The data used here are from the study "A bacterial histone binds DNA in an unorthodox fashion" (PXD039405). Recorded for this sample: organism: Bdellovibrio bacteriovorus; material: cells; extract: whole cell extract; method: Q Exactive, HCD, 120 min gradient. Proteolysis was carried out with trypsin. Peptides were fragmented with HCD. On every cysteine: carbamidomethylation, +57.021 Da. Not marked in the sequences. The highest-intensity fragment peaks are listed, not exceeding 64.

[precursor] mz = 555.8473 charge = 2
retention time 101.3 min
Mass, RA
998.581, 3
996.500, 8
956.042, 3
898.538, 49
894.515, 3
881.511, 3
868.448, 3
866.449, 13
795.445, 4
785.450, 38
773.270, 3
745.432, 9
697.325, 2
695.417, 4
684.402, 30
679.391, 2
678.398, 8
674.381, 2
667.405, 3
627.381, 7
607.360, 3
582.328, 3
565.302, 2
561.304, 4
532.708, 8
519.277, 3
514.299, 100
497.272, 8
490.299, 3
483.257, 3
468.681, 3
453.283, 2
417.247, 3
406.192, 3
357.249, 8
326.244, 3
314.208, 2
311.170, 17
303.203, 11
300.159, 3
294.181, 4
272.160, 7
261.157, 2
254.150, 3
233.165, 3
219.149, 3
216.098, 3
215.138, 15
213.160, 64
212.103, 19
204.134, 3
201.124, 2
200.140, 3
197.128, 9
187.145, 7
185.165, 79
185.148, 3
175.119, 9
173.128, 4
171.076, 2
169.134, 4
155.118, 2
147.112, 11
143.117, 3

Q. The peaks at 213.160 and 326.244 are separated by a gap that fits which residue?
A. Subtraction gives 113.084, which matches the residue mass of leucine or isoleucine (L/I) (113.084).

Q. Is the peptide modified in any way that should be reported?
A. Negative.

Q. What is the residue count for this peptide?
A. 11 residues.

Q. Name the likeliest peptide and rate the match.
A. IVLTGLPNVGK
Est. probability: 0.99

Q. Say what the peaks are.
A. {"y5": 514.30, "a2": 185.17, "b2": 213.16, "y9": 898.54, "y8": 785.45, "y7": 684.40, "internal PN": 212.10, "internal PNV": 311.17, "internal LT": 215.14, "y1": 147.11, "y3": 303.20, "internal LT-H2O": 197.13, "y5-NH3": 497.27, "internal LT-CO": 187.15, "internal LTG": 272.16, "y6": 627.38, "b3": 326.24, "y2": 204.13, "internal LTG-H2O": 254.15, "y4": 417.25, "y9-NH3": 881.51, "y10-H2O^2": 490.30, "internal VLT": 314.21}